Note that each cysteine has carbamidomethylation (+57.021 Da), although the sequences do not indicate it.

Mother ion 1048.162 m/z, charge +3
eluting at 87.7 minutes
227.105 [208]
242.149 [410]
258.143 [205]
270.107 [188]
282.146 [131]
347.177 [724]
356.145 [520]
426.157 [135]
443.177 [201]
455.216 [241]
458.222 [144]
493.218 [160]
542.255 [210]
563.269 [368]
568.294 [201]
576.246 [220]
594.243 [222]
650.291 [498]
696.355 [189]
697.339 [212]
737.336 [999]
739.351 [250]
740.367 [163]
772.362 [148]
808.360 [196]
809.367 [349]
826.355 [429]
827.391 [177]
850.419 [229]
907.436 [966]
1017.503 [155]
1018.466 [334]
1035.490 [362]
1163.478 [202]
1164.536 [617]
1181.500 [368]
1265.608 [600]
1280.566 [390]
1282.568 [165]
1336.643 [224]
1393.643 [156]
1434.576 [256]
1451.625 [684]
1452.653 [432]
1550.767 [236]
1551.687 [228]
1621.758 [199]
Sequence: QAFYTQSPEEVLQAVDATEQGLSSSEAEK
Reliability: 0.99
Close rivals: none
PTMs: none
Elemental formula: C134H208N34O53
Calculated monoisotopic mass: 3141.4626 Da
Matched intensity: 74%
Bonds covered: 16 of 28
Protein match: P-type Ca(2+) transporter (SP_1551, A0A0H2UQU8)
Observed mass: 3141.464 Da
Matched peaks:
y5 563.269
y6 650.291
y7 737.336
y8 850.419
y9 907.436
y10 1035.490
y11 1164.536
y12 1265.608
y13 1336.643
y14 1451.625
y16 1621.758
b3 347.177
b6 739.351
b10 1181.500
b11 1280.566
b12 1393.643
y2-18 258.143
y4-18 458.222
y10-18 1017.503
y10-17 1018.466
b4-17 493.218
b7-18 808.360
b10-18 1163.478
int PE 227.105
int LQ 242.149
int PEE 356.145
int SPEE 443.177
int PEEV 455.216
int PEEVL 568.294
int PEEVLQ 696.355

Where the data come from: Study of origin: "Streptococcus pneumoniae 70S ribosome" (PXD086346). The sample material stems from Streptococcus pneumoniae TIGR4. The study checks for ribosomal protein bL27 and its N-terminal processing in purified 70S ribosomes of Streptococcus pneumoniae. Ribosomes from wild-type TIGR4 are compared with those from a TIGR4 mutant lacking the Prp protease, one run each. Recorded for this sample: strain: TIGR4; material: purified 70S ribosome; extract: in-gel trypsin digest, three gel slices. Proteolysis was carried out with trypsin. What were the spectra measured on? Q Exactive HF.